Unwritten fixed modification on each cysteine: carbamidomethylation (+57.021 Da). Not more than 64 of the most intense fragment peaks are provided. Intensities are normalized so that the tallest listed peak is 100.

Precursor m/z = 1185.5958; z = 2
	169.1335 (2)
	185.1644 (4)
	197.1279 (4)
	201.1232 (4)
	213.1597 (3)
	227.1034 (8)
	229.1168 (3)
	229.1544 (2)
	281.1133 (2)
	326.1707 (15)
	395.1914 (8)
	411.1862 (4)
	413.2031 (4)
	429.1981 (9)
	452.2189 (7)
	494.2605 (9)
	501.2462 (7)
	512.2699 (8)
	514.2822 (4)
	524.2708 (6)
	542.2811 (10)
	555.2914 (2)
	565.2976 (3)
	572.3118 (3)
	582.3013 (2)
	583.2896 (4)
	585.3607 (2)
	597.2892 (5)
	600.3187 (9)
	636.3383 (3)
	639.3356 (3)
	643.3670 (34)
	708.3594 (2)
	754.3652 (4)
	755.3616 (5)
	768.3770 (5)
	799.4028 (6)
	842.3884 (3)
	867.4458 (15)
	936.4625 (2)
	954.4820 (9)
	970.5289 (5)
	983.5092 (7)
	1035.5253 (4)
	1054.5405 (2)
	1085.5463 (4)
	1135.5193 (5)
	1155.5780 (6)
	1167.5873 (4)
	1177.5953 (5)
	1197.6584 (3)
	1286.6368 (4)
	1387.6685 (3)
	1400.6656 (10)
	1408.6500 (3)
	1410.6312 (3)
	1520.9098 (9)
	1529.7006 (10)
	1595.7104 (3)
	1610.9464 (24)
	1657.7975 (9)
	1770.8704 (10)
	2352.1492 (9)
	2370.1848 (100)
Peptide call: VTWNVIKENMGDAIYALSSMK
Confidence: confident
Modified residues: none
Formula: C105H168N26O32S2
Precursor mass error: +0.5 ppm
Backbone bonds with an ion: 13 of 20
Protein match: H(+)-transporting two-sector ATPase (NEMVEDRAFT_v1g246966, A7SRN1)
Residues: 563-583
Protein's organism: Nematostella vectensis
Precursor neutral mass: 2369.177 Da
Order not fixed by the main ion series: V1-T2, W3-N4, G11-D12, A13-I14, S18-K21
Assigned peaks: 201.12 [b2+], 452.22 [y4+], 501.25 [b4+], 565.30 [y5+], 582.30 [b5-H2O+], 583.29 [b5-NH3+], 600.32 [b5+], 636.34 [y6+], 799.40 [y7+], 970.53 [b8+], 983.51 [y9+], 1085.55 [y19++], 1155.58 [y11+], 1286.64 [y12+], 1387.67 [b12+], 1400.67 [y13+], 1529.70 [y14+], 1657.80 [y15+], 1770.87 [y16+], 2370.18 [precursor+]

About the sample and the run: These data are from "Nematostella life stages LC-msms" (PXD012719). The sample is from Nematostella vectensis. Proteins were subjected to digestion with trypsin. The instrument used was Q Exactive. Multiply charged fragments may be listed at their singly charged m/z, since the data were charge-deconvoluted.